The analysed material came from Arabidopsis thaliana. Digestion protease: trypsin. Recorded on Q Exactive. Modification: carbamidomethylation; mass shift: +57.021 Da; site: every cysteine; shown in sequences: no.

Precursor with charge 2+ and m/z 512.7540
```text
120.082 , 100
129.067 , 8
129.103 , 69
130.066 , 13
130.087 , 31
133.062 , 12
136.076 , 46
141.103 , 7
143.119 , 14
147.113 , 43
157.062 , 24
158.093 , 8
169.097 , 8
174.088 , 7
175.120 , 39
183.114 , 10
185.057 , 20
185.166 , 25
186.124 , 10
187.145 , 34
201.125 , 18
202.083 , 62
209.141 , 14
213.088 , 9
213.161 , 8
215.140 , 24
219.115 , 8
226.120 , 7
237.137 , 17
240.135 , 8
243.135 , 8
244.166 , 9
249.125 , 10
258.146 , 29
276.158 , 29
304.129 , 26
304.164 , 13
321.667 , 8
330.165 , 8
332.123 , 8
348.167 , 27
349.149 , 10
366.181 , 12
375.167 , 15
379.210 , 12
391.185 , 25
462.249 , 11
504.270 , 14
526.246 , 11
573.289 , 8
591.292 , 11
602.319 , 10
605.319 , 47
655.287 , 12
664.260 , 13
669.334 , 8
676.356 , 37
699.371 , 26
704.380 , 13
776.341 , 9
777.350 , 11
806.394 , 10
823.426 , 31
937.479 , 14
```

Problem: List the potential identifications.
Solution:
1. SNFATLDEK (0.99)

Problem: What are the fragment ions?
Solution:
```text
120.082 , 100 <F immonium>
129.067 , 8 <?>
129.103 , 69 <y_1-H2O>
130.066 , 13 <?>
130.087 , 31 <y_1-NH3>
133.062 , 12 <?>
136.076 , 46 <?>
141.103 , 7 <?>
143.119 , 14 <?>
147.113 , 43 <y_1>
157.062 , 24 <?>
158.093 , 8 <?>
169.097 , 8 <?>
174.088 , 7 <a_2>
175.120 , 39 <?>
183.114 , 10 <?>
185.057 , 20 <b_2-NH3>
185.166 , 25 <?>
186.124 , 10 <?>
187.145 , 34 <internal TL-CO>
201.125 , 18 <?>
202.083 , 62 <b_2>
209.141 , 14 <?>
213.088 , 9 <?>
213.161 , 8 <?>
215.140 , 24 <internal TL>
219.115 , 8 <internal FA>
226.120 , 7 <?>
237.137 , 17 <?>
240.135 , 8 <?>
243.135 , 8 <?>
244.166 , 9 <?>
249.125 , 10 <?>
258.146 , 29 <y_2-H2O>
276.158 , 29 <y_2>
304.129 , 26 <?>
304.164 , 13 <?>
321.667 , 8 <?>
330.165 , 8 <y_6-NH3 2+>
332.123 , 8 <b_3-NH3>
348.167 , 27 <?>
349.149 , 10 <b_3>
366.181 , 12 <?>
375.167 , 15 <?>
379.210 , 12 <?>
391.185 , 25 <y_3>
462.249 , 11 <?>
504.270 , 14 <y_4>
526.246 , 11 <?>
573.289 , 8 <?>
591.292 , 11 <?>
602.319 , 10 <?>
605.319 , 47 <y_5>
655.287 , 12 <?>
664.260 , 13 <?>
669.334 , 8 <?>
676.356 , 37 <y_6>
699.371 , 26 <?>
704.380 , 13 <?>
776.341 , 9 <?>
777.350 , 11 <?>
806.394 , 10 <y_7-NH3>
823.426 , 31 <y_7>
937.479 , 14 <y_8>
```

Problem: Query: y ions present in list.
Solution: y1, y2, y3, y4, y5, y6, y7 and y8.

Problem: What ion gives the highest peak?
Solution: Ion: F immonium. m/z: 120.082. Corresponds to the immonium ion of phenylalanine.

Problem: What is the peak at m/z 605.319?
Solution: Ion y_5 is the peak at m/z 605.319: the last 5 residues (TLDEK), charge 1+.